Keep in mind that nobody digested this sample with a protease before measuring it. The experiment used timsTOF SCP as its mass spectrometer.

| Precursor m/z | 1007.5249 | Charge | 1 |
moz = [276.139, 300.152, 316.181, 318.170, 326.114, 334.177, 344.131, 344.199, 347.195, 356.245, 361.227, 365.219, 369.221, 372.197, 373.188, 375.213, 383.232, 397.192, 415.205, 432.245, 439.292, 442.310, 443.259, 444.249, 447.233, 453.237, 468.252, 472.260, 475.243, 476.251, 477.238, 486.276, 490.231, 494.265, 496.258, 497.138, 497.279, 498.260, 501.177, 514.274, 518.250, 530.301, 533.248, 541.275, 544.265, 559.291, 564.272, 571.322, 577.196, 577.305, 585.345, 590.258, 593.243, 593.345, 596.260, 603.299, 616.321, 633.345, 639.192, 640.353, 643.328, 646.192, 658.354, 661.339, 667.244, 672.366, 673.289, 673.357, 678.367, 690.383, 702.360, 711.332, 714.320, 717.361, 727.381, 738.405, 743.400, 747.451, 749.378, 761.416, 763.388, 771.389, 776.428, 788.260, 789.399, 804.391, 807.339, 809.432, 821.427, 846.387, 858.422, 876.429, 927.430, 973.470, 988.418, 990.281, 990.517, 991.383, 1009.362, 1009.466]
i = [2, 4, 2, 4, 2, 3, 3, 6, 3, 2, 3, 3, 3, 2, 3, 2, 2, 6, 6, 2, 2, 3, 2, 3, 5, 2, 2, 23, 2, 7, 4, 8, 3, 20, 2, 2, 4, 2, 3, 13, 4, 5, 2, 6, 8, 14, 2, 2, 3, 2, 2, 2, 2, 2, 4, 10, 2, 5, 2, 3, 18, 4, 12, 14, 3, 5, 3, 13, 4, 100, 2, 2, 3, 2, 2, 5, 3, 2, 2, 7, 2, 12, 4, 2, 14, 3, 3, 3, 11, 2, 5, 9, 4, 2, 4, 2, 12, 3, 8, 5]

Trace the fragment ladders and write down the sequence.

Precursor at m/z 1007.5249 and 1+, hence neutral mass 1006.518 Da.

From a start of water plus a proton (19.018), the y ions read from the C-terminal end:
y 347.195: +328.177 = a gap that this step does not resolve
y 494.265: +147.070 = F
y 593.345: +99.080 = V
y 690.383: +97.038 = P
y 821.427: +131.044 = M
Final y -> MH+: 186.10 = a gap that fits W, or S + V (order open)

b series | from N-terminus | start H+ (1.007):
b 415.205: +414.198 = a gap that this step does not resolve
b 514.274: +99.069 = V
b 661.339: +147.065 = F
b 789.399: +128.060 = Q
b 876.429: +87.030 = S
From the end of the b ladder to the whole peptide (MH+, less water): 113.09 = L/I

These singly charged ions give only part of the sequence: [186.10 Da]MPVFQSL. Leu and Ile weigh the same, so both are written L.

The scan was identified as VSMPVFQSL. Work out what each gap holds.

186.10: VS, 186.100 by calculation
Whole peptide: calculated 1006.516 Da, measured 1006.518.

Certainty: 0.99
Marked peaks:
| m/z | ion |
|---|---|
| 690.38 | y6 |
| 472.26 | int(PVFQ) |
| 494.27 | y4 |
| 643.33 | b6-H2O |
| 789.40 | b7 |
| 661.34 | b6 |
| 559.29 | int(PVFQS) |
| 673.36 | y6-NH3 |
| 514.27 | b5 |
| 771.39 | b7-H2O |
| 990.52 | prec-NH3 |
| 821.43 | y7 |
| 876.43 | b8 |
| 486.28 | a5 |
| 761.42 | a7 |
| 476.25 | y4-H2O |
| 344.20 | int(PVF) |
| 415.21 | b4 |
| 397.19 | b4-H2O |
| 672.37 | y6-H2O |
| 858.42 | b8-H2O |
| 633.35 | a6 |
| 477.24 | y4-NH3 |
| 347.20 | y3 |
| 804.39 | y7-NH3 |
| 496.26 | b5-H2O |
| 475.24 | int(MPVF) |
| 593.35 | y5 |
| 276.14 | int(FQ) |